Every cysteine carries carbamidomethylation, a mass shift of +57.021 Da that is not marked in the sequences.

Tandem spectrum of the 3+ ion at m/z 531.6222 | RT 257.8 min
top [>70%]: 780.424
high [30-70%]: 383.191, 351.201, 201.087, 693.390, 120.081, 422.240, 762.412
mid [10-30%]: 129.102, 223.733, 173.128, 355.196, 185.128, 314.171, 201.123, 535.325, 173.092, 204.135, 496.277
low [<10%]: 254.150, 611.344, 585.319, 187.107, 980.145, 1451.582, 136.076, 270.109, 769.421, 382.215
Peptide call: EASILAEVSGTIAFGK
ID confidence: 0.99
Mods: none
Monoisotopic mass: 1591.8457 Da
Error: -0.6 ppm
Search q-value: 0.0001
Protein match: DNA-directed RNA polymerase subunit beta' (rpoC, Q88QP1)
Organism: Pseudomonas putida
Precursor neutral mass: 1591.845 Da
Residues the ladder does not order: E1-A2, S3-A6, E7-V8, G10-T11, G15-K16
Ion assignments:
120.081	imm(F)
129.102	y1-H2O+
173.092	a2+
173.128	SI-CO internal
185.128	LA internal
187.107	y2-NH3+
201.087	b2+
201.123	SI internal
204.135	y2+
270.109	b3-H2O+
314.171	LAE internal
351.201	y3+
383.191	b4-H2O+
422.240	y4+
496.277	b5-H2O+
535.325	y5+
585.319	b6+
693.390	y7+
762.412	y8-H2O+
780.424	y8+

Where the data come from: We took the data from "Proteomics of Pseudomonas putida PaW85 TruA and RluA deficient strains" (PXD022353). Sample species: Pseudomonas putida KT2440. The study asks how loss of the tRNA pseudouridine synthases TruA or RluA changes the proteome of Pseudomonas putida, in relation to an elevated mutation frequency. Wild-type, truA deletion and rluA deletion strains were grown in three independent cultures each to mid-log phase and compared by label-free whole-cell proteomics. Digestion of the proteins employed trypsin. Measurements were performed with LTQ Orbitrap XL as the instrument.